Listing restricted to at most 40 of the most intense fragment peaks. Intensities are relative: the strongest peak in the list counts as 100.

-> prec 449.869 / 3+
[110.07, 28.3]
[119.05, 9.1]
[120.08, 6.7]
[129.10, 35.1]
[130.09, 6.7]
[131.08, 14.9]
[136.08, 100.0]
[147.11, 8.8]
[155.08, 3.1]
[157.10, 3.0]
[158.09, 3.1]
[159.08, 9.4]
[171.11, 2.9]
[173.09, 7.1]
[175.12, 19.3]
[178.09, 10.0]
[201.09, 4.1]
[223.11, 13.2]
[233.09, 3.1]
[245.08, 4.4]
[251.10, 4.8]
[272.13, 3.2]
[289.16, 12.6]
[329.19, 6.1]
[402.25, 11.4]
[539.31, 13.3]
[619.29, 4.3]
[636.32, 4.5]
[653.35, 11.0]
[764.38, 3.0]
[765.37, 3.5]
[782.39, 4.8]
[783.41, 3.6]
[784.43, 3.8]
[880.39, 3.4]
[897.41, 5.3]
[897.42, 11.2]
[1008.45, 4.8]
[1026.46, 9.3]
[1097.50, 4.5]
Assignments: 175.12 (y1), 289.16 (y2), 402.25 (y3), 539.31 (y4), 653.35 (y5), 782.39 (y6), 897.42 (y7), 1026.46 (y8), 1097.50 (y9), 251.10 (b2), 158.09 (y1-NH3), 272.13 (y2-NH3), 636.32 (y5-NH3), 764.38 (y6-H2O), 765.37 (y6-NH3), 880.39 (y7-NH3), 1008.45 (y8-H2O), 233.09 (b2-H2O), 223.11 (a2), 131.08 (internal-SA-CO), 159.08 (internal-SA), 173.09 (internal-AE-CO), 201.09 (internal-AE), 245.08 (internal-ED), 110.07 (immonium H), 136.08 (immonium Y)
Top candidate: YSAEDENHINR
Est. probability: 0.99
Modified residues: none | Explained intensity: 74% | Cleavages seen: 9 of 10 | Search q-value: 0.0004 | Stretches of unproven order: Y1-S2

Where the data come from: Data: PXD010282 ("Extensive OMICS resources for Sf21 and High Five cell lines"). The study covers Spodoptera frugiperda and Trichoplusia ni. Conditions of this sample: strain: Sf21; material: cells; extract: tryptic peptides, high pH reversed-phase prefractionated; method: MaxQuant Andromeda peak list, HCD FTMS. Digestion of the proteins employed trypsin. Where isotope peaks gave a fragment's charge, it was converted to its singly charged m/z.